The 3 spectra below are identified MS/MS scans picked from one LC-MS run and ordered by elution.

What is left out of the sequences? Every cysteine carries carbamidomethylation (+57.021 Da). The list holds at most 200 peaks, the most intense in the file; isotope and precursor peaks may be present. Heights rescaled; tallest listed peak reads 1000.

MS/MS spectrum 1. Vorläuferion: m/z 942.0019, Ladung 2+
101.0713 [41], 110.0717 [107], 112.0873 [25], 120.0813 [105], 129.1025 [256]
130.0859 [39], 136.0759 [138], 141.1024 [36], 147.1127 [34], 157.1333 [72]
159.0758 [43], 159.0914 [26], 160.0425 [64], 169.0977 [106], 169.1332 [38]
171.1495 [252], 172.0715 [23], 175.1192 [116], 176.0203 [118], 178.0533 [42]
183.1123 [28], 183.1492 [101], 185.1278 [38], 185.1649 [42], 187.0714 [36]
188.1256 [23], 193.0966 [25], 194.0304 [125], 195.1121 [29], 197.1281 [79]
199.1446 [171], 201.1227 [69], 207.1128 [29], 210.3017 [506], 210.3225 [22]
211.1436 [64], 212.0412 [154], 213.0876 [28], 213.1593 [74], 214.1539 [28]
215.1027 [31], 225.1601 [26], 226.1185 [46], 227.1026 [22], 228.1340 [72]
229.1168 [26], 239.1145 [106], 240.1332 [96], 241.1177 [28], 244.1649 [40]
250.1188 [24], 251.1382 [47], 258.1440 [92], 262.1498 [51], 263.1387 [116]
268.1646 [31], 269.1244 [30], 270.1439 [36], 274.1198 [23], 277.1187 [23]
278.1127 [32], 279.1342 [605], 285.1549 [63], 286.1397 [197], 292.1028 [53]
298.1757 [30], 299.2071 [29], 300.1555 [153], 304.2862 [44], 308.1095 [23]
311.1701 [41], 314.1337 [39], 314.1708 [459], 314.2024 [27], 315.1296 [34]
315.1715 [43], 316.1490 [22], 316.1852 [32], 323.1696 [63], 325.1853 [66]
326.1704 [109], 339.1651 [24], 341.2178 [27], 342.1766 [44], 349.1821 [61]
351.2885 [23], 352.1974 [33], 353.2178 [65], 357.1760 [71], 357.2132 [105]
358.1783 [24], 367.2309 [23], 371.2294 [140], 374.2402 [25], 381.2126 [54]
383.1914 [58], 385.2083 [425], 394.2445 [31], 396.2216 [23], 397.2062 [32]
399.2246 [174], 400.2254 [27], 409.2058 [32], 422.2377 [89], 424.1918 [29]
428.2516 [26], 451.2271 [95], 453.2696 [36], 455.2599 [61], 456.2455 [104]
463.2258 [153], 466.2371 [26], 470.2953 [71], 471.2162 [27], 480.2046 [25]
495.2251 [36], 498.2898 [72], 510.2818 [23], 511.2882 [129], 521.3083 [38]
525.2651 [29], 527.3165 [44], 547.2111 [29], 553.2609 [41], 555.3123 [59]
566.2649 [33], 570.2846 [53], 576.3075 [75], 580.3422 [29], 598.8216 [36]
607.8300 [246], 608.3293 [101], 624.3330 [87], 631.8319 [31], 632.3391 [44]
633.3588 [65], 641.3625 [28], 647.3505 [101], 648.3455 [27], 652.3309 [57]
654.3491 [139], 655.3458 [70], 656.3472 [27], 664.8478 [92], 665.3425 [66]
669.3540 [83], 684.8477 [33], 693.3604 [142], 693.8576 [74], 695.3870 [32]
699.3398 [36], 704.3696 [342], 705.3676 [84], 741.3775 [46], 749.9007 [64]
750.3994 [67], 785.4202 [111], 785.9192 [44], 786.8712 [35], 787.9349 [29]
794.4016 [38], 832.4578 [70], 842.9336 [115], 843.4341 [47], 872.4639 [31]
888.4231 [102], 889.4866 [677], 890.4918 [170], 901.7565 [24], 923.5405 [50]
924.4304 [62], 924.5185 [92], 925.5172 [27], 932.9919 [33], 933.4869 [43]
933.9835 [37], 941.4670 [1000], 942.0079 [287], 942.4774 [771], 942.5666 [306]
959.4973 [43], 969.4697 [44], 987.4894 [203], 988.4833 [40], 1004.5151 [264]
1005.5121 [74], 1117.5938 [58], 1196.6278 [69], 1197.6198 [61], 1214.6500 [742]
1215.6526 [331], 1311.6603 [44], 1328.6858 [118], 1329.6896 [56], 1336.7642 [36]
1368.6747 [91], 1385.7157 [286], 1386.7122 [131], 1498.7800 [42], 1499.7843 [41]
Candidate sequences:
1. VVDALGNPIDGKGAINSSR, confident
Fragment annotation: {"1214.65": "y12", "889.49": "y9", "314.17": "b3", "385.21": "b4", "704.37": "y7", "1215.65": "y12 iso1", "942.01": "p++", "1385.72": "y14", "1004.52": "y10", "171.15": "a2", "607.83": "y12++", "987.49": "y10-NH3", "286.14": "internal-VDA", "399.22": "internal-VDAL", "199.14": "b2", "890.49": "y9 iso1", "300.16": "internal-DAL", "463.23": "y4", "693.36": "y14++", "654.35": "b14++", "1386.71": "y14 iso1", "511.29": "internal-PIDGK", "1328.69": "y13", "175.12": "y1", "842.93": "y17++", "785.42": "y16++", "326.17": "internal-PID", "357.21": "a4", "608.33": "y12++ iso1", "183.15": "internal-PI-CO", "647.35": "y6", "664.85": "y13++", "1368.67": "y14-NH3", "705.37": "y7 iso1", "669.35": "b7", "576.31": "y5", "693.86": "y14++ iso1", "1005.51": "y10 iso1", "228.13": "internal-IN", "157.13": "internal-AL-CO", "498.29": "b5", "470.30": "a5", "357.18": "internal-DALG", "832.46": "y8", "1196.63": "y12-H2O", "201.12": "internal-ID-CO", "750.40": "y15++ iso1", "325.19": "internal-NPI", "211.14": "internal-PI", "749.90": "y15++", "285.15": "internal-LGN", "349.18": "y3", "555.31": "b6", "383.19": "internal-PIDG", "1117.59": "y11", "652.33": "b7-NH3", "1329.69": "y13 iso1", "262.15": "y2", "843.43": "y17++ iso1", "741.38": "y15-NH3++", "785.92": "y16++ iso1", "527.32": "a6", "1311.66": "y13-NH3", "159.08": "internal-DA-CO", "933.49": "p-NH3++", "315.17": "b3 iso1", "1498.78": "y15", "1499.78": "y15 iso1", "185.13": "internal-AL", "933.98": "p-NH3++ iso1", "598.82": "y12-H2O++", "187.07": "internal-DA", "932.99": "p-H2O++", "684.85": "y14-NH3++", "215.10": "internal-VD", "872.46": "y9-NH3", "269.12": "internal-GNP", "641.36": "a7", "400.23": "internal-VDAL iso1", "229.12": "internal-ID", "112.09": "imm. R-NH3", "358.18": "internal-DALG iso1", "172.07": "internal-GN"}

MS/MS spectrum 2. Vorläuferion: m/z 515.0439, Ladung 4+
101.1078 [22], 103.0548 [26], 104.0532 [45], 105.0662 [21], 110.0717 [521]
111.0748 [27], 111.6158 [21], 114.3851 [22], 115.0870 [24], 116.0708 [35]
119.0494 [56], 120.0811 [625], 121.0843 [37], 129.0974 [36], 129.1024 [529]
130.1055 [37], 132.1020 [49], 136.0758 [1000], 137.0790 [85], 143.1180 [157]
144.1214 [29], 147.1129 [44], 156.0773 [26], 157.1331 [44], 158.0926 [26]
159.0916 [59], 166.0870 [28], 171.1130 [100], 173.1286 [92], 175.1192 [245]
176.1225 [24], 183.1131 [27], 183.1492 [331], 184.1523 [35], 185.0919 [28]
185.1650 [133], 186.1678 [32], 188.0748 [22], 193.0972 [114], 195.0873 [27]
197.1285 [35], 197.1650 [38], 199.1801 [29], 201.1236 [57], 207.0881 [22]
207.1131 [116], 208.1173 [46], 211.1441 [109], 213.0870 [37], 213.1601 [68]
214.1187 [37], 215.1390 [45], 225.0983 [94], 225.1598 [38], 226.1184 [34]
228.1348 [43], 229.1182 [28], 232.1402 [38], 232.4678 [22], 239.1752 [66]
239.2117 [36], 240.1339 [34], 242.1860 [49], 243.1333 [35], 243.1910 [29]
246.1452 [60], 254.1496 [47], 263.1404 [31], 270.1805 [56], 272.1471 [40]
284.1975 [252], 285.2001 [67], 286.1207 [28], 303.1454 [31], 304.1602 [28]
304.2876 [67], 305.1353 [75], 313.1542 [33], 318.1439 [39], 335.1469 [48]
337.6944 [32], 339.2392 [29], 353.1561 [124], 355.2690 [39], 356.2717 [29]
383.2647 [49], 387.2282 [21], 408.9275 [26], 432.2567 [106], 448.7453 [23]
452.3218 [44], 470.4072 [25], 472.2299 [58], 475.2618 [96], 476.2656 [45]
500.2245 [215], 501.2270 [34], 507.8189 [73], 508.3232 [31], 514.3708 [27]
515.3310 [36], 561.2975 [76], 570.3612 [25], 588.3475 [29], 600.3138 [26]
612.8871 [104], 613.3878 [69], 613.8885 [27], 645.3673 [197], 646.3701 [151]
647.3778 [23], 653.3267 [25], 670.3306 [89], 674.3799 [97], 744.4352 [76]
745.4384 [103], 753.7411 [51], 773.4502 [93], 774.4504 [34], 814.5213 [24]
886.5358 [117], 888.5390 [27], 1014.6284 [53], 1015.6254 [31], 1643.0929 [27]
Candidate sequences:
1. HSQFIGYPIKLVLEKER, confident
Fragment annotation: {"136.08": "imm. Y", "120.08": "imm. F", "110.07": "imm. H", "183.15": "internal-PI-CO", "175.12": "y1", "500.22": "b4", "143.12": "internal-IG-CO", "185.17": "internal-LV-CO", "353.16": "b3", "886.54": "y7", "211.14": "internal-PI", "432.26": "y3", "612.89": "y10++", "171.11": "internal-IG", "674.38": "y5", "225.10": "b2", "773.45": "y6", "670.33": "b6", "137.08": "imm. Y iso1", "561.30": "y4", "507.82": "y8++", "613.39": "y10++ iso1", "213.16": "internal-LV", "472.23": "a4", "1014.63": "y8", "242.19": "internal-IK", "335.15": "b3-H2O", "215.14": "internal-LE-CO", "452.32": "internal-PIKL", "272.15": "y4-H2O++", "355.27": "internal-IKL", "318.14": "internal-GYP", "121.08": "imm. F iso1", "243.13": "internal-LE", "184.15": "internal-PI-CO iso1", "774.45": "y6 iso1", "501.23": "b4 iso1", "186.17": "internal-LV-CO iso1", "337.69": "y5++", "1015.63": "y8 iso1", "508.32": "y8++ iso1", "144.12": "internal-IG-CO iso1", "339.24": "internal-PIK", "304.16": "y2", "613.89": "y10++ iso2", "111.07": "imm. H iso1", "408.93": "y10+++", "158.09": "y1-NH3", "176.12": "y1 iso1", "101.11": "imm. K", "207.09": "b2-H2O", "387.23": "y6++"}

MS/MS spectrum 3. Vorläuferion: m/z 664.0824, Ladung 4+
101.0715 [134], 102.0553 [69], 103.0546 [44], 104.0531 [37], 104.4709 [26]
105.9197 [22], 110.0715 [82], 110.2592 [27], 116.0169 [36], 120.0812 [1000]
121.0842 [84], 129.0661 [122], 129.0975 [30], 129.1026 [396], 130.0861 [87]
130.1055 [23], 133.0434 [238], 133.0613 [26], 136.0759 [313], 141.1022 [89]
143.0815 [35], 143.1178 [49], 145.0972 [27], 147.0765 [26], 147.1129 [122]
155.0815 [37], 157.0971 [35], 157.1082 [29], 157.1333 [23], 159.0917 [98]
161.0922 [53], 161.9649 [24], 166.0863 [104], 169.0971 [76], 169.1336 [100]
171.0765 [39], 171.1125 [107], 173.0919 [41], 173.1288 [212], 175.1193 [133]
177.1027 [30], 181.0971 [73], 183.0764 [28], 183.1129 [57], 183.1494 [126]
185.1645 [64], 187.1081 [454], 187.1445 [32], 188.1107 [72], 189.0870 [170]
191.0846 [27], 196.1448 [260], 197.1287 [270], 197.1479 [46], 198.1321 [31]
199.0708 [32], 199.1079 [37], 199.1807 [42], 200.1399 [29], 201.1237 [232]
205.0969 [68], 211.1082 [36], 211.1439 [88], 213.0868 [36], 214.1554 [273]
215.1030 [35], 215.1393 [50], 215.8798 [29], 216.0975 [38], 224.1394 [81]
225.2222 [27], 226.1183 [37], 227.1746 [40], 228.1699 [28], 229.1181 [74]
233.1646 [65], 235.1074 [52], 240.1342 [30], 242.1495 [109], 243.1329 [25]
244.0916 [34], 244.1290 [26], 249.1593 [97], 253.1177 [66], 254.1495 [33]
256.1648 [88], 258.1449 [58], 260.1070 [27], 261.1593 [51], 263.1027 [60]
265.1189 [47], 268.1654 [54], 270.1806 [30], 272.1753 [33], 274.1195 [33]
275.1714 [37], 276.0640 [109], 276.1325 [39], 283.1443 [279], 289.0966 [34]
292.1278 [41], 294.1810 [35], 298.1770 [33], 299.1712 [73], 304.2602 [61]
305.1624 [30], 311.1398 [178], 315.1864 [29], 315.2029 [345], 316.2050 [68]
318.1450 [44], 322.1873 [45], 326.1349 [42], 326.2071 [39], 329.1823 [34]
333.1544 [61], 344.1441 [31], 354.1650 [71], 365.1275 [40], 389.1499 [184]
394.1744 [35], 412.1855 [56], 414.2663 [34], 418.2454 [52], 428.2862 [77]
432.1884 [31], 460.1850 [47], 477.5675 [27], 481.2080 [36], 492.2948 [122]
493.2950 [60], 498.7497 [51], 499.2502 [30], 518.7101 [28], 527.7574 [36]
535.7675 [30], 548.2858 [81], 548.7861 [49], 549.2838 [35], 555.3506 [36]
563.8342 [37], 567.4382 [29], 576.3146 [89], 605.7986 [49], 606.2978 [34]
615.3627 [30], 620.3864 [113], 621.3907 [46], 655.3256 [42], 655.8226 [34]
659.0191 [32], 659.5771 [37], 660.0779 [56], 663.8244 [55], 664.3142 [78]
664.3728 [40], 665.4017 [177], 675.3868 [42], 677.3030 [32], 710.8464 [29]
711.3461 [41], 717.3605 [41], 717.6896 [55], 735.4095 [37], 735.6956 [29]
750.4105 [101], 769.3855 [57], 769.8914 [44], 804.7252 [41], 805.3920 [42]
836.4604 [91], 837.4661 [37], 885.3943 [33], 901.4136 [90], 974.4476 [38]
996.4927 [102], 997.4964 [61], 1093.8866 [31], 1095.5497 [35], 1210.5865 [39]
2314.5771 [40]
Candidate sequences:
1. QIFDSRGNPTVEVDVCTDKGLFR, confident
Fragment annotation: {"120.08": "imm. F", "214.16": "a2", "133.04": "imm. C(cam)", "101.07": "a1", "175.12": "y1", "492.29": "y4", "620.39": "y5", "242.15": "b2", "996.49": "y8", "836.46": "y7", "901.41": "b8-NH3", "121.08": "imm. F iso1", "224.14": "b2-H2O", "548.29": "y9++", "102.06": "imm. E", "997.50": "y8 iso1", "493.30": "y4 iso1", "769.39": "y13++", "717.69": "y19+++ iso1", "418.25": "y3-NH3", "498.75": "y8++", "605.80": "y10++", "548.79": "y9++ iso1", "621.39": "y5 iso1", "322.19": "y2", "769.89": "y13++ iso1", "655.33": "y11++", "326.13": "internal-EVD-H2O", "804.73": "y21+++", "717.36": "y19+++", "711.35": "y12-NH3++", "1210.59": "y10", "659.58": "p-H2O++++", "837.47": "y7 iso1", "735.41": "y6", "1095.55": "y9", "549.28": "y9++ iso2", "655.82": "y11++ iso1", "606.30": "y10++ iso1", "298.18": "internal-PTV", "344.14": "internal-EVD", "499.25": "y8++ iso1", "305.16": "y2-NH3", "710.85": "y12-H2O++", "157.11": "y1-H2O"}

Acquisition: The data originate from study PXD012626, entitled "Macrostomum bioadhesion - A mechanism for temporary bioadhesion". Source organism: Macrostomum lignano. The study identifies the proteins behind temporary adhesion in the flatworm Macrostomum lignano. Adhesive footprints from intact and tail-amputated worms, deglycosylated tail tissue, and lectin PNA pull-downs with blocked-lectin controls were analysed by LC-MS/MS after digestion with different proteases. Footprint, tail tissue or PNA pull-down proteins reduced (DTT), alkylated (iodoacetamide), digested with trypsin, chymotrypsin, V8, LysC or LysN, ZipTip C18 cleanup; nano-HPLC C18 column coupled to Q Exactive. Recorded for this sample: strain: DV1. Protein cleavage by trypsin. Tandem mass spectra were obtained on Q Exactive by means of HCD fragmentation.